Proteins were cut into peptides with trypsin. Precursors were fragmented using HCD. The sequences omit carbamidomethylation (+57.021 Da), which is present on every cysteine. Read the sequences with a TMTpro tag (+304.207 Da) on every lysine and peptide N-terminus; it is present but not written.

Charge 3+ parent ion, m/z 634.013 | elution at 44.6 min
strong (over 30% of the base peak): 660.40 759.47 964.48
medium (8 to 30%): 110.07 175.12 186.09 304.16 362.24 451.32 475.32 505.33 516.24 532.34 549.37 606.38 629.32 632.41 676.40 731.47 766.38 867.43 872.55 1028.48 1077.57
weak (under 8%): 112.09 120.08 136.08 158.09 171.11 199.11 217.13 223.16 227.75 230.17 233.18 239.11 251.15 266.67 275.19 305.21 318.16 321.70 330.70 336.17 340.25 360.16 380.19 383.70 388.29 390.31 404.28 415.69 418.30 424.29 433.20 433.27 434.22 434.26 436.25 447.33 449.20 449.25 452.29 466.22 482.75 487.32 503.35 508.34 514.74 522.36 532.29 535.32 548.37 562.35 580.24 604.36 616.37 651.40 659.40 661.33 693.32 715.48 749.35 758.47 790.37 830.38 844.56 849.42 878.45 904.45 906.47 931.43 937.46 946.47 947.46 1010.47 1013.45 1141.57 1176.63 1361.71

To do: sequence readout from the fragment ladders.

The precursor ion at m/z 634.013 carries charge 3+, so its neutral mass is 1899.017 Da.

Take water plus a proton (19.018) as the start and read the y series from the C-terminus:
y1 175.12: +156.10 = R
y2 304.16: +129.04 = E
y3 433.20: +129.04 = E
y4 580.24: +147.04 = M(+15.99)
y5 693.32: +113.08 = L/I
y6 830.38: +137.06 = H
y7 931.43: +101.05 = T
y8 1028.48: +97.05 = P
y9 1141.57: +113.09 = L/I
Between the last y ion and the whole peptide (MH+): 758.45 = a stretch that the mass alone does not identify

b series, read from the N-terminus, beginning at a proton (1.007):
b1 362.24: +361.23 = G with the terminal +304.21
b2 475.32: +113.08 = L/I
b3 532.34: +57.02 = G
b4 660.40: +128.06 = Q
b5 759.47: +99.07 = V
b6 872.55: +113.08 = L/I

Matched to GIGQVLPTHLM[Oxidation]EER, 1899.021 Da calc. Note that the steps do not separate L from I.

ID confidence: very high
Peak annotations:
imm(H) 110.07
imm(R-NH3) 112.09
y1-NH3 158.09
internal IG 171.11
y1 175.12
internal GQ 186.09
internal PT 199.11
internal HL-CO 223.16
internal TH 239.11
internal HL 251.15
y2 304.16
cleaved tag 305.21
internal PTH-H2O 318.16
internal PTH 336.17
b1 362.24
y6-CH4SO^2 383.70
y6^2 415.69
y3 433.20
y7-CH4SO^2 434.22
a2 447.33
internal LPTH 449.25
y7^2 466.22
b2 475.32
y8-CH4SO^2 482.75
y8^2 514.74
y4-CH4SO 516.24
b3 532.34
y4 580.24
b9^2 604.36
y5-CH4SO 629.32
a4 632.41
b4 660.40
y5 693.32
a5 731.47
b5 759.47
y6-CH4SO 766.38
y6 830.38
a6 844.56
y7-CH4SO 867.43
b6 872.55
y7 931.43
y8-CH4SO 964.48
y8-H2O 1010.47
y8 1028.48
y9-CH4SO 1077.57
y9 1141.57
y10-CH4SO 1176.63
y12-CH4SO 1361.71